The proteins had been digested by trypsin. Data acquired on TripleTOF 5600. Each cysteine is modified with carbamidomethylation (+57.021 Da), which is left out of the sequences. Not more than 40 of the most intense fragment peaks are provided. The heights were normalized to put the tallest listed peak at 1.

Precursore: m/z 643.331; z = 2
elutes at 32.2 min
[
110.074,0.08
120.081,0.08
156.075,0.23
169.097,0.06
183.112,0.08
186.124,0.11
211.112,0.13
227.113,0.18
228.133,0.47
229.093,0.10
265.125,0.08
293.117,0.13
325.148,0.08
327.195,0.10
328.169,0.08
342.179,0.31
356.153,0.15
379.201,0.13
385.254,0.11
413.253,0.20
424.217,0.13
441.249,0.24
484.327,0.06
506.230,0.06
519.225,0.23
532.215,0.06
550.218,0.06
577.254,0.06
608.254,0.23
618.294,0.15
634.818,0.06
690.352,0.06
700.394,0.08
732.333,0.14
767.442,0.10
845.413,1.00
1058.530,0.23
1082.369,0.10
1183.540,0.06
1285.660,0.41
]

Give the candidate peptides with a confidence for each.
{"LNNVLNVYEAH": "high, 99%"}

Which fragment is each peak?
156.08 is y1; 227.11 is y2; 356.15 is y3; 519.23 is y4; 618.29 is y5; 732.33 is y6; 845.41 is y7; 1058.53 is y9; 228.13 is b2; 342.18 is b3; 441.25 is b4; 767.44 is b7; 325.15 is b3-NH3; 424.22 is b4-NH3; 413.25 is a4; 634.82 is prec-NH3^2; 1285.66 is prec; 229.09 is internal-NN; 110.07 is imm(H)

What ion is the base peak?
The ion y7 gives the peak at m/z 845.413; it corresponds to the last 7 residues (LNVYEAH), charge 1+.

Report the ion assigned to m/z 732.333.
m/z 732.333 corresponds to y6, i.e. the last 6 residues (NVYEAH), charge 1+.

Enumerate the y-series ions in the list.
y1, y2, y3, y4, y5, y6, y7 and y9.

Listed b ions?
b2, b3, b4 and b7.